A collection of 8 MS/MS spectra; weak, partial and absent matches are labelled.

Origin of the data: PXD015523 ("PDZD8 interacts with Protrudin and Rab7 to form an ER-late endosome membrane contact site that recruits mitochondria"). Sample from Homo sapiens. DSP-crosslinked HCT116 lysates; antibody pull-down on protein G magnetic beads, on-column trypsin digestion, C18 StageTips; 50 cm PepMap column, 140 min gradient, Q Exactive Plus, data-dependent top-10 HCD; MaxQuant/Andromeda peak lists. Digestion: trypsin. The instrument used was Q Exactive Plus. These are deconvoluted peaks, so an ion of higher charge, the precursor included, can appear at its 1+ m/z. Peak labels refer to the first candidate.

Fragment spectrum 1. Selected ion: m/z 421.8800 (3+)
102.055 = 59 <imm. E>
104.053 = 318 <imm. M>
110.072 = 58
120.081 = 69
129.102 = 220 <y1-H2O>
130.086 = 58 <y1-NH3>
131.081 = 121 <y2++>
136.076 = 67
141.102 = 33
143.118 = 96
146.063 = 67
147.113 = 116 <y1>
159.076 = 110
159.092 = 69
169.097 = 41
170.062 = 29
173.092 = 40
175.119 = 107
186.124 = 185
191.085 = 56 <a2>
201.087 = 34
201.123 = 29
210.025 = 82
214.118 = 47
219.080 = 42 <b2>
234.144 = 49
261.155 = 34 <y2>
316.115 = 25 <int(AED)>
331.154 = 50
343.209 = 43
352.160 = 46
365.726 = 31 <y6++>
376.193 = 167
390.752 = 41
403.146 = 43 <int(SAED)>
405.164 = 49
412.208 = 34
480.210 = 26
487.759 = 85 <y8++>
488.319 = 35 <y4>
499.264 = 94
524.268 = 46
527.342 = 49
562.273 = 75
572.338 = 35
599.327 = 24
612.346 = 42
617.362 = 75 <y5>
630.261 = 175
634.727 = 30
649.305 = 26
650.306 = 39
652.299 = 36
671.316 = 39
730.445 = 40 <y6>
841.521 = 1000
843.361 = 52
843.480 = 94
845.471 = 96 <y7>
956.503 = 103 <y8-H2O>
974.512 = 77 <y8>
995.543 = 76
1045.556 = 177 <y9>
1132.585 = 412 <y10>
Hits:
* MSAEDIEKVNK - 0.99
Cleavages seen: 9 of 10 | Precursor neutral mass: 1262.618 Da

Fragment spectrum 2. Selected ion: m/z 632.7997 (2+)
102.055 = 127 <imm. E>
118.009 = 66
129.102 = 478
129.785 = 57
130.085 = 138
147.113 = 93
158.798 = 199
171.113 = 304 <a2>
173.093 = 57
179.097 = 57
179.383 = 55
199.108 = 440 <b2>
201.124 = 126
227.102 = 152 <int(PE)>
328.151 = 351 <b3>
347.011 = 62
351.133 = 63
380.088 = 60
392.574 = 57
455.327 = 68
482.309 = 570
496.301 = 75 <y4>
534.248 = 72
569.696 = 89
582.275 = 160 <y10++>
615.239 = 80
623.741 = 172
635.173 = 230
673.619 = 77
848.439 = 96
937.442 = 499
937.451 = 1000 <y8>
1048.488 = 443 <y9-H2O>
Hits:
* TPEPDNDAHLR - 0.90
Cleavages seen: 4 of 10 | Precursor neutral mass: 1263.585 Da

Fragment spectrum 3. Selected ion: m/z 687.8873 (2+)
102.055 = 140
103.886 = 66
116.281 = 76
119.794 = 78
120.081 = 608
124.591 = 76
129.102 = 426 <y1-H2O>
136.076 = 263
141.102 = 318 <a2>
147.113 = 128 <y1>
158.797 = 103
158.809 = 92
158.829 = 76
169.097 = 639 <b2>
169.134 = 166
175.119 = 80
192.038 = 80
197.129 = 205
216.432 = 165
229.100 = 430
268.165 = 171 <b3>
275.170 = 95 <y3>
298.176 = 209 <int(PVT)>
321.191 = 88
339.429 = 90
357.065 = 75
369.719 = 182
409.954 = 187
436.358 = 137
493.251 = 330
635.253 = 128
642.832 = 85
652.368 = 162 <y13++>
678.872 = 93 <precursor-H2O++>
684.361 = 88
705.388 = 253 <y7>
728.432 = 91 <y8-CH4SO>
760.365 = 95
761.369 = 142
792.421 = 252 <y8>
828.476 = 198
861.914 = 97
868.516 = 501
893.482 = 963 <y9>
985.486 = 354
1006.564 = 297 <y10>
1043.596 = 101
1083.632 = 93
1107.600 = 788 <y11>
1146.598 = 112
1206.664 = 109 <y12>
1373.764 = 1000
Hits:
* APVTLTSGILM[+15.9949]GAK - 0.99
Cleavages seen: 9 of 13 | Precursor neutral mass: 1373.760 Da

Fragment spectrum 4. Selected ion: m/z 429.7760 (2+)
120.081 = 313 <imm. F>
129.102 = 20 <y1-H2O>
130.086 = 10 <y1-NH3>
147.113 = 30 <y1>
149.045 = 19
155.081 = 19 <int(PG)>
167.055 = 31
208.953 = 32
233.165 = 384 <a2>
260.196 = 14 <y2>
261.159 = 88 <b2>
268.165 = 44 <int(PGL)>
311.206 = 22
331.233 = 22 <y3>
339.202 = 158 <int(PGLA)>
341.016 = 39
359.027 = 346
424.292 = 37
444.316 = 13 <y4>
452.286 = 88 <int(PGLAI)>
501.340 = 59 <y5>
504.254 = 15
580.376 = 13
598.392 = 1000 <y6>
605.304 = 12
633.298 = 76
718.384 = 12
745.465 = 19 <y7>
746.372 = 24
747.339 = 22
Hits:
* LFPGLAIK - 0.99
Cleavages seen: 7 of 7 | Precursor neutral mass: 857.537 Da

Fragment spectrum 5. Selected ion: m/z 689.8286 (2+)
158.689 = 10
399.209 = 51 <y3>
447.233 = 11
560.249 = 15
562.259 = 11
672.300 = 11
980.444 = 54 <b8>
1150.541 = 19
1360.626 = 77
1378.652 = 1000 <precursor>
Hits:
* YRDVSPFDHSR - 0.60
Precursor neutral mass: 1377.643 Da

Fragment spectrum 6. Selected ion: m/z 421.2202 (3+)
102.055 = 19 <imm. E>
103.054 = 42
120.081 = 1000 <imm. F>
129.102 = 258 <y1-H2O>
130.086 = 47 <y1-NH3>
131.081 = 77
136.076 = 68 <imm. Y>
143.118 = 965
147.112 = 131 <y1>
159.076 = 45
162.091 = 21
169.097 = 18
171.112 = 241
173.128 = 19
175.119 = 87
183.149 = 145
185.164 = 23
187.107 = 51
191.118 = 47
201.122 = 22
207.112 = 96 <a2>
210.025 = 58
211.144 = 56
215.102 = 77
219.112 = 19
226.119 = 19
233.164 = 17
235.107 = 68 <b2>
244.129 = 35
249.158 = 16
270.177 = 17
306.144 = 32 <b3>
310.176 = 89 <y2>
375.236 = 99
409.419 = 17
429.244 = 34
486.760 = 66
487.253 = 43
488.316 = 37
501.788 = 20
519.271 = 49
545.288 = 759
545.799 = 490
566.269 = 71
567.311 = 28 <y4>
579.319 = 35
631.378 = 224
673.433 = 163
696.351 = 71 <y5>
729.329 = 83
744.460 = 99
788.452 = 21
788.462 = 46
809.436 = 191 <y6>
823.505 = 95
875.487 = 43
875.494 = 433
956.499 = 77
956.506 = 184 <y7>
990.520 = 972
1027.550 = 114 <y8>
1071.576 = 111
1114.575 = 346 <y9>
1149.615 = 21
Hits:
* FSAFLEKEYK - 0.99
Cleavages seen: 8 of 9 | Precursor neutral mass: 1260.639 Da

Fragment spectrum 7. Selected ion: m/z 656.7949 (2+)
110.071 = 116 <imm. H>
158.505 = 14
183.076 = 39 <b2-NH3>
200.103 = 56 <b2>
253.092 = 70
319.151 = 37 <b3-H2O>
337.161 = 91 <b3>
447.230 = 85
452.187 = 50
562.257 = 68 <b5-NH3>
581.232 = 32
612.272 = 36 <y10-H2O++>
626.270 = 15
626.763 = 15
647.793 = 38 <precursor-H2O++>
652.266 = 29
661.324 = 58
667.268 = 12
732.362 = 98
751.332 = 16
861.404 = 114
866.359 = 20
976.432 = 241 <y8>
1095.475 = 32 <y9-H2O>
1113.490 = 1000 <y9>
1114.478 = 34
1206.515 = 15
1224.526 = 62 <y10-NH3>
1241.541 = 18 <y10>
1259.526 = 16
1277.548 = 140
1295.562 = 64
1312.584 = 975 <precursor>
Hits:
* AQHELDDAEER - 0.75
* AQHEDLDAEER - 0.05
These differ by one swap of neighbours.
Precursor neutral mass: 1311.575 Da

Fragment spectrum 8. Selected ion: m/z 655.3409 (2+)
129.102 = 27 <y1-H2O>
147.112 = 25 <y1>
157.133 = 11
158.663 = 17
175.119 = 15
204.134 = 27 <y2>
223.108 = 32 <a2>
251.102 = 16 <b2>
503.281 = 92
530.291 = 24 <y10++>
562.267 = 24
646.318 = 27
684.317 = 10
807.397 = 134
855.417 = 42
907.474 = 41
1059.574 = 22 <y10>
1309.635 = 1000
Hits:
* YSTVVRDEVGGK - 0.90
Cleavages seen: 3 of 11 | Precursor neutral mass: 1308.667 Da